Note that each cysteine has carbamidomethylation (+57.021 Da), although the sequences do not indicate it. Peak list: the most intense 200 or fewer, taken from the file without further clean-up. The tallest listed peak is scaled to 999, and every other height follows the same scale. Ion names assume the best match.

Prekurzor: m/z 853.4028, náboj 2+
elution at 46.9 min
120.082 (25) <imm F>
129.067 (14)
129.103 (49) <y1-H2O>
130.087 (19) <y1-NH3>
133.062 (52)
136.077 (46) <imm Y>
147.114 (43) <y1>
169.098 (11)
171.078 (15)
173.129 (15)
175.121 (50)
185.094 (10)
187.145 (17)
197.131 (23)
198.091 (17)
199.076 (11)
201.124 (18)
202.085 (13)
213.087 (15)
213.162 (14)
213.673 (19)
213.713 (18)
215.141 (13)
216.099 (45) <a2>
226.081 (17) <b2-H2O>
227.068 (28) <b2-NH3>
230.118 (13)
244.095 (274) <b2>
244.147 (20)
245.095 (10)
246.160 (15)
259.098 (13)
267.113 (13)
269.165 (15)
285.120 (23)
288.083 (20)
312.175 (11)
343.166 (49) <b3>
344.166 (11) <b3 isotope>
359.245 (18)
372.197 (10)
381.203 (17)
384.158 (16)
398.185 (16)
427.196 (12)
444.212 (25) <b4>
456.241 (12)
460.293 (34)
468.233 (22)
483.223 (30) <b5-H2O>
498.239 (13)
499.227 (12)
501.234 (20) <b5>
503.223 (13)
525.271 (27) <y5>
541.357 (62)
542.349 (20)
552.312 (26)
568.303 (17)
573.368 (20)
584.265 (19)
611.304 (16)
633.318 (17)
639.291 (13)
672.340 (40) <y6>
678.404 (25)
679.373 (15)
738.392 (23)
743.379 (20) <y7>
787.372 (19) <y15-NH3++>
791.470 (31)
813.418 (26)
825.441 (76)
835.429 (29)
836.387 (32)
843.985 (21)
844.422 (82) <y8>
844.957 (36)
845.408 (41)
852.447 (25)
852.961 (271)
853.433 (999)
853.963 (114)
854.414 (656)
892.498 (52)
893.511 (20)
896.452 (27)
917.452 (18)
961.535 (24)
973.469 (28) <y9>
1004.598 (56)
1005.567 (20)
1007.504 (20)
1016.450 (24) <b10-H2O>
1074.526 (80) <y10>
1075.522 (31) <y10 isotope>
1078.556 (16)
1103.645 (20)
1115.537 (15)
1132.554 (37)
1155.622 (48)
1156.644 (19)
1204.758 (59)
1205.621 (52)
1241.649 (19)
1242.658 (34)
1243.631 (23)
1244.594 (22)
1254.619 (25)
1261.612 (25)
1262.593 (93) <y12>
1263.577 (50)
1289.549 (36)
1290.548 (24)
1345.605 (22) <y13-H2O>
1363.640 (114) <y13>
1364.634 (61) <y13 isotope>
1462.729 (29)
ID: DQVTGMTETAFGSAYK
Reliability: near certain
PTMs: none
Molecular formula: C73H112N18O27S
Monoisotopic mass: 1704.7665 Da
Explained intensity: 24%
Protein match: Myosin-10 (MYH10, P35580)
Position in protein: 629-644
Observed mass: 1704.791 Da

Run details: The biological material was derived from Homo sapiens. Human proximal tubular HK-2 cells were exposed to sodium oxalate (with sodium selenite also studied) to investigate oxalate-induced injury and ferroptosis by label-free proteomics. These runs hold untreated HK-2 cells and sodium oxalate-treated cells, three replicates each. The digest was prepared with trypsin. Run on Q Exactive, fragmented with HCD.